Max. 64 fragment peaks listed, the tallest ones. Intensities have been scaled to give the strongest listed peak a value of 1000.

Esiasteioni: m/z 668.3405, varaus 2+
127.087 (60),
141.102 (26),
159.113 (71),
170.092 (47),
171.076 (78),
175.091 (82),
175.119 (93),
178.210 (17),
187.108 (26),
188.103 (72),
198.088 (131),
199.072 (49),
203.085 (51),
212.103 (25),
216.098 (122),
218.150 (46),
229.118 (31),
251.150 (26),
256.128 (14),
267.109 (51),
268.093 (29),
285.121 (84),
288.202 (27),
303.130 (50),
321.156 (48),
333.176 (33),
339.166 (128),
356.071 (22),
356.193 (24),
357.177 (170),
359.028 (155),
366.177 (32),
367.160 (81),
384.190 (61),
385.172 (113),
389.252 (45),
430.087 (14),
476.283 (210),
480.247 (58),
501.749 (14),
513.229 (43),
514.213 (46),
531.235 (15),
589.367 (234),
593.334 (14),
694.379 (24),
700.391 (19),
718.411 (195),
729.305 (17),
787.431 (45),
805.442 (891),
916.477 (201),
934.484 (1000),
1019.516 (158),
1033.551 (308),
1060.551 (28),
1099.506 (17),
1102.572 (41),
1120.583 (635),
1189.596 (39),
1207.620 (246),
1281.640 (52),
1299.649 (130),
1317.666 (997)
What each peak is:
| m/z | ion |
|---|---|
| 159.11 | int(SV-CO) |
| 175.12 | y1 |
| 187.11 | int(SV) |
| 188.10 | a2 |
| 198.09 | b2-H2O |
| 199.07 | b2-NH3 |
| 216.10 | b2 |
| 229.12 | int(VE) |
| 285.12 | b3-H2O |
| 288.20 | y2 |
| 303.13 | b3 |
| 384.19 | b4-H2O |
| 385.17 | b4-NH3 |
| 389.25 | y3 |
| 476.28 | y4 |
| 513.23 | b5-H2O |
| 514.21 | b5-NH3 |
| 531.24 | b5 |
| 589.37 | y5 |
| 718.41 | y6 |
| 729.31 | b7-H2O |
| 787.43 | y7-H2O |
| 805.44 | y7 |
| 916.48 | y8-H2O |
| 934.48 | y8 |
| 1033.55 | y9 |
| 1102.57 | y10-H2O |
| 1120.58 | y10 |
| 1189.60 | y11-H2O |
| 1207.62 | y11 |
Call: QSSVESELSTLR [0.99]
PTMs: none; Molecular formula: C54H94N16O23; Calculated monoisotopic mass: 1334.6678 Da; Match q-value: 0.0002; Species: Trichoplusia ni; Order not fixed by the main ion series: none

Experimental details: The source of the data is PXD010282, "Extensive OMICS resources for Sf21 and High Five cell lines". Species listed for the study: Spodoptera frugiperda and Trichoplusia ni. Recorded for this sample: strain: High Five; material: cells; extract: tryptic peptides, high pH reversed-phase prefractionated; method: MaxQuant Andromeda peak list, HCD FTMS. enzyme=trypsin. Peaks come from MaxQuant's processed lists, in which most multiply charged fragments are given as 1+.